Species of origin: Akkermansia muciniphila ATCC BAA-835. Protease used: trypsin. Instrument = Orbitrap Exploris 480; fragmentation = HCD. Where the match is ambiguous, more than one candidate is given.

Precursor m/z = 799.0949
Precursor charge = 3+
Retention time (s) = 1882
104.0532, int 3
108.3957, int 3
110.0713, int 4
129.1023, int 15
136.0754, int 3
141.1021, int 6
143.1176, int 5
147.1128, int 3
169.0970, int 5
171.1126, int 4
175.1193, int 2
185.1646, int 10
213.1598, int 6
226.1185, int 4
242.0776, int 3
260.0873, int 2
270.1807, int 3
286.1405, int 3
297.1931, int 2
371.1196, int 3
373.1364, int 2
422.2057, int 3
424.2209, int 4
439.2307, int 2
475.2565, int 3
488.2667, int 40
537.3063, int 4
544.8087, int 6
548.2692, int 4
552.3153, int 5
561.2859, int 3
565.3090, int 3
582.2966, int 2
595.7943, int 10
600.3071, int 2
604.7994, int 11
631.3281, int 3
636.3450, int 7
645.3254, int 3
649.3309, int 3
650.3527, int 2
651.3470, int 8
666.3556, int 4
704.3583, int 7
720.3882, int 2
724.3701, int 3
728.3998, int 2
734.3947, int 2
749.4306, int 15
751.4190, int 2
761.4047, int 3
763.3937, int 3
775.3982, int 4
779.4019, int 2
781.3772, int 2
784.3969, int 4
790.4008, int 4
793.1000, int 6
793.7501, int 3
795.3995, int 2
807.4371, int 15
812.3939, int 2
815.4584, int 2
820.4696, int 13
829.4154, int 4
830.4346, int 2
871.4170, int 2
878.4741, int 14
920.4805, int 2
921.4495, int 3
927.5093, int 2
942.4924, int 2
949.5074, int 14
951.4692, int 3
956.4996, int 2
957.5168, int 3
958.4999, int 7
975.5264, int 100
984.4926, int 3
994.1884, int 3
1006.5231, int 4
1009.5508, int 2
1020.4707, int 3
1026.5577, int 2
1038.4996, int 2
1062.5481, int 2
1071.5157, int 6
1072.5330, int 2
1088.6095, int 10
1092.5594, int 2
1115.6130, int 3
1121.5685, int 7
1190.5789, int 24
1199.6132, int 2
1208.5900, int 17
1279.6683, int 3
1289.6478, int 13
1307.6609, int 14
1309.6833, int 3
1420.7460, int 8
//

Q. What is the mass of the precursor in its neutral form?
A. Take the m/z, subtract 1.00728, multiply what remains by 3, and you get 2394.263 Da.

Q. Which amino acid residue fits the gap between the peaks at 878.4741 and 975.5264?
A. The gap amounts to 97.0523; the matching residue is proline (P) at residue mass 97.0528.

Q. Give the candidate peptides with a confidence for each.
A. GIVASHALAEGDSVIPAGVNLNYK 99%

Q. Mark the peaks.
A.
ion	m/z
Imm-H	110.0713
y1-18	129.1023
Imm-Y	136.0754
PA-28 internal	141.1021
a2	143.1176
y1	147.1128
PA internal	169.0970
b2	171.1126
IV-28 internal	185.1646
IV internal	213.1598
PAG internal	226.1185
GDS-18 internal	242.0776
GDS internal	260.0873
b3	270.1807
AEGD internal	373.1364
y3	424.2209
PAGVN internal	439.2307
b10(2+)	475.2565
y9(2+)	488.2667
y4	537.3063
y10(2+)	544.8087
PAGVNL internal	552.3153
b12(2+)	561.2859
b6	565.3090
b13-18(2+)	595.7943
b13(2+)	604.7994
b7	636.3450
b14-18(2+)	645.3254
y5	651.3470
b8	749.4306
y15-18(2+)	779.4019
y7	807.4371
b9	820.4696
y8	878.4741
b10	949.5074
y9-17	958.4999
y9	975.5264
b11	1006.5231
y10	1088.6095
b12	1121.5685
b13-18	1190.5789
b13	1208.5900
a14	1279.6683
b14-18	1289.6478
b14	1307.6609
b15	1420.7460